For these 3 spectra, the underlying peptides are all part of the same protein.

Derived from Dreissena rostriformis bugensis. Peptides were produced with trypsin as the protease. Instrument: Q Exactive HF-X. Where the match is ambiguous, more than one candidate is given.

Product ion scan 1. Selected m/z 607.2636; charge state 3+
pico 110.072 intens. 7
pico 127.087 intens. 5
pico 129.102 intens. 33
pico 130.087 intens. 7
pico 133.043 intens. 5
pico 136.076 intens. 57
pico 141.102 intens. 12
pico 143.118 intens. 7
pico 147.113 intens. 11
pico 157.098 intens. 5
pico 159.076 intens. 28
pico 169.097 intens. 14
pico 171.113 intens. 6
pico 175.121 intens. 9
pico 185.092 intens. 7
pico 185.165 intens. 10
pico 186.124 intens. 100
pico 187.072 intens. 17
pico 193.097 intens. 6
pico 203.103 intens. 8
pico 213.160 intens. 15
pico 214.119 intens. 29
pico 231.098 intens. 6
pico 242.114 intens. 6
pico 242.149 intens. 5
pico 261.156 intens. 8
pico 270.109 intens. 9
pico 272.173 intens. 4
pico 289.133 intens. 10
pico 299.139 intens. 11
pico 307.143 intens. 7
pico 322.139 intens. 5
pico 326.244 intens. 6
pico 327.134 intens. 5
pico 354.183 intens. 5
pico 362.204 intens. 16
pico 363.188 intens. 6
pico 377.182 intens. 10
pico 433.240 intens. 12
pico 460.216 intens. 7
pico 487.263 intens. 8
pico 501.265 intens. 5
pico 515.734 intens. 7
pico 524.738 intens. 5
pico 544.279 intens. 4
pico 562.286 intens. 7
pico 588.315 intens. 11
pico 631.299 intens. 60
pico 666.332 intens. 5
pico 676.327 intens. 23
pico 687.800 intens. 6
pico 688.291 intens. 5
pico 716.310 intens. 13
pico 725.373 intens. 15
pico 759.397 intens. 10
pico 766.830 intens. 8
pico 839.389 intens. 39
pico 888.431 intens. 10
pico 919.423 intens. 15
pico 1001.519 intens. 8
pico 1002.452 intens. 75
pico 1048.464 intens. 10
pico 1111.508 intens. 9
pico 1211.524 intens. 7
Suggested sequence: DATTGYYEC[+57.0215]KPQC[+57.0215]AR 99%
What each peak is: C(cam) immonium 133.043; Y immonium 136.076; a2 159.076; y1 175.121; b2 187.072; b3-18 270.109; int(TGY) 322.139; y7^2+ 460.216; y8-18^2+ 515.734; y8^2+ 524.738; y5 631.299; y10^2+ 687.800; y11^2+ 716.310; y6 759.397; y12^2+ 766.830; y7 919.423; y8 1048.464; y9 1211.524

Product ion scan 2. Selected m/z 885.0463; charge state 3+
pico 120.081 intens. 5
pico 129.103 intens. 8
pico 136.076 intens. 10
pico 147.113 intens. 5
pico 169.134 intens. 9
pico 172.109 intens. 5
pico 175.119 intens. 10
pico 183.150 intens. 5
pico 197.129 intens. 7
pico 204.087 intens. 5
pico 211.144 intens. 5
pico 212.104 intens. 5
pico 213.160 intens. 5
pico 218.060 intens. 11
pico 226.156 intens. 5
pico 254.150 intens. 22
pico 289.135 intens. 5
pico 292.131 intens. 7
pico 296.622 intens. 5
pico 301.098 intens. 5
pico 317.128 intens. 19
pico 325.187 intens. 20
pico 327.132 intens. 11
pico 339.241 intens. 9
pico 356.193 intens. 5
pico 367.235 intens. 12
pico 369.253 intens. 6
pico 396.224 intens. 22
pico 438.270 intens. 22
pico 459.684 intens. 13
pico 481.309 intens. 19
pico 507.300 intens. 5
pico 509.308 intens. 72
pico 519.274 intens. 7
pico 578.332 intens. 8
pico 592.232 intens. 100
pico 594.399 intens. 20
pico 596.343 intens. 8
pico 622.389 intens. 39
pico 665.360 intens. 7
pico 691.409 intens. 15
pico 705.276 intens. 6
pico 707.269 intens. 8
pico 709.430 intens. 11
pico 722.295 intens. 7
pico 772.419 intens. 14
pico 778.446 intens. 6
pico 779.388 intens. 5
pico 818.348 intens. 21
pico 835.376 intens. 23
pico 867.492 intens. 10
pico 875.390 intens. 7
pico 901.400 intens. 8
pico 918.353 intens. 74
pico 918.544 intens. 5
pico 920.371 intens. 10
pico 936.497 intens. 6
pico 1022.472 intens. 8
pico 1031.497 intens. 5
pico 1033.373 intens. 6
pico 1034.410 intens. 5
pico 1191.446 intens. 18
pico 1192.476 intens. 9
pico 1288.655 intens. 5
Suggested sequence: C[+57.0215]GVYQNLPVGC[+57.0215]TLGTDPNDPC[+57.0215]C[+57.0215]R 99%
What each peak is: Y immonium 136.076; y1 175.119; b2 218.060; int(PVG) 254.150; a3 289.135; y4^2+ 296.622; b3 317.128; int(NLP) 325.187; int(DPN) 327.132; int(QNL) 356.193; int(LPVG) 367.235; y7^2+ 459.684; y4 592.232; b6-17 705.276; y5 707.269; b6 722.295; b7-17 818.348; b7 835.376; y7 918.353; b9 1031.497; y8 1033.373; y10 1191.446

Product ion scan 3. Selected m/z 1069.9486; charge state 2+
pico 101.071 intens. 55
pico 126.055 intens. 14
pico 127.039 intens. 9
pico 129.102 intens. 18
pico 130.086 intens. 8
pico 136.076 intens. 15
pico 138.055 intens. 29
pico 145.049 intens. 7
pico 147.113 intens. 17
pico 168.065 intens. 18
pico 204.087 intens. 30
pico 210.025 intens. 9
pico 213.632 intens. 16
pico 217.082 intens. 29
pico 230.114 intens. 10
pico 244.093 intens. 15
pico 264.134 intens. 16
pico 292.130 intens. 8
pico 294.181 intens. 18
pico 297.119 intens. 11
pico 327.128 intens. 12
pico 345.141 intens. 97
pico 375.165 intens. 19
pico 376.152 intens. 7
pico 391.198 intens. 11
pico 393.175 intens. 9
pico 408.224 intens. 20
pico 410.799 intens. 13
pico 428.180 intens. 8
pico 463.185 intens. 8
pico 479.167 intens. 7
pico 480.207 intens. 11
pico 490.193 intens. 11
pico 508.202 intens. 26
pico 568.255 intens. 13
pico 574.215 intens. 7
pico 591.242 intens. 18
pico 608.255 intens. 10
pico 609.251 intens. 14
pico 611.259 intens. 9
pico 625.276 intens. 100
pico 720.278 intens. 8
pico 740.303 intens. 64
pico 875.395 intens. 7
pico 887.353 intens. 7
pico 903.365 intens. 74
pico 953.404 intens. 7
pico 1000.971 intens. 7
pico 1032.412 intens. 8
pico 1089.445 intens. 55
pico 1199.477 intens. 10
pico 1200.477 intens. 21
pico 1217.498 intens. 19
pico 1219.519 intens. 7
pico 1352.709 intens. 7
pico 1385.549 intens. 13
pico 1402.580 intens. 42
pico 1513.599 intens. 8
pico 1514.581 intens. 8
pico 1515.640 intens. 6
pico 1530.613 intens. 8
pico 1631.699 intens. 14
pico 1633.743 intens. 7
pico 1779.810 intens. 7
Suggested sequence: TDQYTQGQQWYDGC[+57.0215]NFK 99%
What each peak is: Q immonium 101.071; y1-18 129.102; y1-17 130.086; Y immonium 136.076; y1 147.113; b2 217.082; int(TQ) 230.114; int(DQ) 244.093; int(QY-28) 264.134; int(QY) 292.130; y2 294.181; b3-18 327.128; b3 345.141; int(QYT-18) 375.165; y3-17 391.198; int(QYT) 393.175; y3 408.224; int(GC[+57.0215]NF) 479.167; a4 480.207; b4-18 490.193; b4 508.202; y4 568.255; b5-18 591.242; y5-17 608.255; b5 609.251; y5 625.276; b6-17 720.278; y6 740.303; y7 903.365; y15-17^2+ 953.404; y8 1089.445; y9-17 1200.477; y9 1217.498; y11-17 1385.549; y11 1402.580; y13 1631.699

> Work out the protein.
Uncharacterized protein (DPMN_171461, A0A9D4IFL1, Dreissena polymorpha).